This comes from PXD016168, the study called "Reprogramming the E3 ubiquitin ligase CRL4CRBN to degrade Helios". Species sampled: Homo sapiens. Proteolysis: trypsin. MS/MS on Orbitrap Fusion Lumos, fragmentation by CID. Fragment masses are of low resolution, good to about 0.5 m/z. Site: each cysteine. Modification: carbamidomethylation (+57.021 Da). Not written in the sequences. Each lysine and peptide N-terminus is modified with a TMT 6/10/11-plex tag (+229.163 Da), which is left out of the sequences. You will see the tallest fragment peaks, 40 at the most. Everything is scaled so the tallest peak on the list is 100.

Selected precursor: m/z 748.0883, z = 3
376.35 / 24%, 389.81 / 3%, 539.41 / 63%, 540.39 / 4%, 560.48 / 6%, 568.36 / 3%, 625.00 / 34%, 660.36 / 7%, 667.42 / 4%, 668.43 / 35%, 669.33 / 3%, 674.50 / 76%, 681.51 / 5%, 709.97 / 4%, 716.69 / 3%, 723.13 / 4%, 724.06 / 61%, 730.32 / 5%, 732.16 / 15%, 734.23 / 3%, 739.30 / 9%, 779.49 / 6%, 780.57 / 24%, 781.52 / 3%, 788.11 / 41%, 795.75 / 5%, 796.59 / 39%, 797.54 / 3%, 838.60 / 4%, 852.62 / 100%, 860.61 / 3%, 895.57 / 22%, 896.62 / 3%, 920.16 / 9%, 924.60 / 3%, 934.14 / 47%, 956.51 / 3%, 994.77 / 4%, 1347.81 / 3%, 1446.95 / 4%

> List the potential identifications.
QHSVVPLEEVVQEYK, 99%

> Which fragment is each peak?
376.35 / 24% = y1+, 389.81 / 3% = ?, 539.41 / 63% = y2+, 540.39 / 4% = y2+ 13C, 560.48 / 6% = b8++, 568.36 / 3% = ?, 625.00 / 34% = b9++, 660.36 / 7% = ?, 667.42 / 4% = ?, 668.43 / 35% = y3+, 669.33 / 3% = y3+ 13C, 674.50 / 76% = b10++, 681.51 / 5% = b4+, 709.97 / 4% = ?, 716.69 / 3% = ?, 723.13 / 4% = y10-H2O++, 724.06 / 61% = b11++, 730.32 / 5% = ?, 732.16 / 15% = y10++, 734.23 / 3% = ?, 739.30 / 9% = ?, 779.49 / 6% = ?, 780.57 / 24% = b5+, 781.52 / 3% = ?, 788.11 / 41% = b12++, 795.75 / 5% = ?, 796.59 / 39% = y4+, 797.54 / 3% = y4+ 13C, 838.60 / 4% = ?, 852.62 / 100% = b13++, 860.61 / 3% = b6-NH3+, 895.57 / 22% = y5+, 896.62 / 3% = y5+ 13C, 920.16 / 9% = ?, 924.60 / 3% = ?, 934.14 / 47% = b14++, 956.51 / 3% = ?, 994.77 / 4% = y6+, 1347.81 / 3% = b10+, 1446.95 / 4% = b11+

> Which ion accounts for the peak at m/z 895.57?
Ion y5+ is the peak at m/z 895.57: the last 5 residues (VQEYK), charge 1+.